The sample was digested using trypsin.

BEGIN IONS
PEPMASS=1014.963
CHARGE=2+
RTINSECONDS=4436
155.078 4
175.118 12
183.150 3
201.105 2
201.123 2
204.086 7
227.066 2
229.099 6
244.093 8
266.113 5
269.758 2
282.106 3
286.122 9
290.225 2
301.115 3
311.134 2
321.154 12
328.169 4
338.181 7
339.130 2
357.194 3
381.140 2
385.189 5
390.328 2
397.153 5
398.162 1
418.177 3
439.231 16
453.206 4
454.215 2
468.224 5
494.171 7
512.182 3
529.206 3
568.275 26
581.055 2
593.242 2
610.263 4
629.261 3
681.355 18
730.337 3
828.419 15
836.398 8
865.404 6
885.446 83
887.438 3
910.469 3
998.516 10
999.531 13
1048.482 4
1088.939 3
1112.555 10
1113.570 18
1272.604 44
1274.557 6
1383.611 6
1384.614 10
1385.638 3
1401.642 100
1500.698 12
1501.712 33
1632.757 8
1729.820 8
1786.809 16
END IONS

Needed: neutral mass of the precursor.
2027.911 Da, from (m/z − 1.00728) × 2.

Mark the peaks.
y1 +R 175.118, y2 +Y 338.181, y3 +T 439.231, y4 +E 568.275, y5 +I 681.355, y6 +F 828.419, y7 +G 885.446, y8 +I 998.516, y9 +N 1112.555, y10 +C(+57.02) 1272.604, y11 +E 1401.642, y12 +V 1500.698, b2 +DQ 244.093, b3 +G 301.115, b4 +P 398.162, b5 +M 529.206, y2-NH3 321.154, y11-H2O 1383.611, y11-NH3 1384.614, b2-NH3 227.066, b4-NH3 381.140, b5-NH3 512.182, b6-H2O 610.263, internal PM-CO 201.105, internal PM 229.099, internal GPM 286.122, internal PMV 328.169, internal GPMV 385.189

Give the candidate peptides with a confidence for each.
  DQGPMVEC(+57.02)NIGFIETYR, probability 99%

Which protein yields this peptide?
Dipeptidyl peptidase 3 (SMACR_04358, A0A8S9A2N1), residues 366 to 382.